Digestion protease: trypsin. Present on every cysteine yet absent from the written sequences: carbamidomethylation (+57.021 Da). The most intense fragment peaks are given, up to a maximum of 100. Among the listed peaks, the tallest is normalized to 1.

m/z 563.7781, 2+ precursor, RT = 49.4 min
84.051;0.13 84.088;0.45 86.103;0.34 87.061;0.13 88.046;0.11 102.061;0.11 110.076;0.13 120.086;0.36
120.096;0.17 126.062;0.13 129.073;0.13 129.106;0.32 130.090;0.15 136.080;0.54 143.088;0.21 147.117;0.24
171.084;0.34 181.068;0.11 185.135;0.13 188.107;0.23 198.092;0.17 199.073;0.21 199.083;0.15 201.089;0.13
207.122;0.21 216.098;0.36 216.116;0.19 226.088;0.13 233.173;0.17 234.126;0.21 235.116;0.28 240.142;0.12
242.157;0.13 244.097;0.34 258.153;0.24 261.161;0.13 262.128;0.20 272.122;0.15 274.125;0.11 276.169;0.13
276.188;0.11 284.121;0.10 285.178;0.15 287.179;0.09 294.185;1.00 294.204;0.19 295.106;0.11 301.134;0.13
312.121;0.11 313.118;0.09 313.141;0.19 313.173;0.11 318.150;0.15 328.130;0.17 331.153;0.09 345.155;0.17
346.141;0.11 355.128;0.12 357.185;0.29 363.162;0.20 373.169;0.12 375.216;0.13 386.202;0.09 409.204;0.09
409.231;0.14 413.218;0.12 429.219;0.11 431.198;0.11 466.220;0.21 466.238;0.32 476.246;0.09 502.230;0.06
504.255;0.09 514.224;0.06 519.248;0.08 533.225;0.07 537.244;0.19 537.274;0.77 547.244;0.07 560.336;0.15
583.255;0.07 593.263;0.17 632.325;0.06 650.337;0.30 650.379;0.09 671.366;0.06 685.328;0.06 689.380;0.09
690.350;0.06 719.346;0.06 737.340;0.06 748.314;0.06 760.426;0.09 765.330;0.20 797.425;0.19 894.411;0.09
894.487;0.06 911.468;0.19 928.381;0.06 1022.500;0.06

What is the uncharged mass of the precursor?
Taking the proton mass 1.00728 off the m/z and then multiplying by 2 gives 1125.542 Da.

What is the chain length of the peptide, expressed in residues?
Peptide length = 10 residues.

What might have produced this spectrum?
NTNFLAGDFK 0.99

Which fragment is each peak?
129.106 is y1-H2O, 130.090 is y1-NH3, 147.117 is y1, 188.107 is a2, 198.092 is b2-H2O, 199.073 is b2-NH3, 216.098 is b2, 244.097 is internal-AGD, 276.169 is y2-H2O, 294.185 is y2, 312.121 is b3-H2O, 313.118 is b3-NH3, 357.185 is internal-LAGD, 409.204 is y3, 466.238 is y4, 476.246 is internal-TNFL, 519.248 is y5-H2O, 537.274 is y5, 632.325 is y6-H2O, 650.337 is y6, 797.425 is y7, 894.411 is y8-NH3, 911.468 is y8
Probably mixed in: KSDFDTAYAEALTQK [z=3] - 560.336 is y5, 593.263 is b5, 689.380 is y6, 760.426 is y7